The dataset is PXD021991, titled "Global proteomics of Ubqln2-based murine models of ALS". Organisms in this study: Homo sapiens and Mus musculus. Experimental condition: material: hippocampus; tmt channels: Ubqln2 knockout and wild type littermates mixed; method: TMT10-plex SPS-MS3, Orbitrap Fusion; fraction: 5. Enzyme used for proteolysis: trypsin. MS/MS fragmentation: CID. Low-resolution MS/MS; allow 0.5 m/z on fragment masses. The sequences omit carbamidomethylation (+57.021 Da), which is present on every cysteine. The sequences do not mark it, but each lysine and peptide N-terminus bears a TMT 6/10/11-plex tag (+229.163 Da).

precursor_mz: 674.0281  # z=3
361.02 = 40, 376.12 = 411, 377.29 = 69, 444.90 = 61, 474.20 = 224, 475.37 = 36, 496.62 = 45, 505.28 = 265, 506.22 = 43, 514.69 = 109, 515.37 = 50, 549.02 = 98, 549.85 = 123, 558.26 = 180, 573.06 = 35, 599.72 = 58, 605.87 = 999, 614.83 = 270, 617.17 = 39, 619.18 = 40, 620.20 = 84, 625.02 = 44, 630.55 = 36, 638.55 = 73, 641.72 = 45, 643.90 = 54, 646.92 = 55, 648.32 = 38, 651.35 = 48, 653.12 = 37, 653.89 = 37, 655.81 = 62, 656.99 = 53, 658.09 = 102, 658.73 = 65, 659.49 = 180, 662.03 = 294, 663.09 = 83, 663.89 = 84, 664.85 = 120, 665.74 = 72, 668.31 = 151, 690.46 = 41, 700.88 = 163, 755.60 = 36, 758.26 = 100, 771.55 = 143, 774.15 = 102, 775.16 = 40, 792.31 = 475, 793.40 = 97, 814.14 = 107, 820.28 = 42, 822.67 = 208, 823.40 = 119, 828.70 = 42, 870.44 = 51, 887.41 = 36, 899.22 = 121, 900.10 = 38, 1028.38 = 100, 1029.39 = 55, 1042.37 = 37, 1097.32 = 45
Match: MLPSLQESLDGDEK, probability 99%
Modified residues: only the fixed ones
Molecular formula: C81[13C]8H148N18[15N]2O30S
Mass error: +1.2 ppm
Intensity explained: 63%
Bonds covered: 10 of 13
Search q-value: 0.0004
Measured neutral mass: 2019.062 Da
Peak identities: b1 361.02, y1 376.12, y1 iso1 377.29, b2 474.20, b2 iso1 475.37, y7++ 496.62, y2 505.28, y2 iso1 506.22, b7++ 514.69, b8++ 558.26, b9-H2O++ 605.87, b9++ 614.83, y3 620.20, b4 658.09, precursor-H2O+++ 668.31, b11++ 700.88, b12++ 758.26, y12++ or y5-H2O 774.15, y5 792.31, y5 iso1 793.40, b13++ 822.67, y6-H2O 887.41, b6 899.22, b6 iso1 900.10, b7 1028.38, b7 iso1 1029.39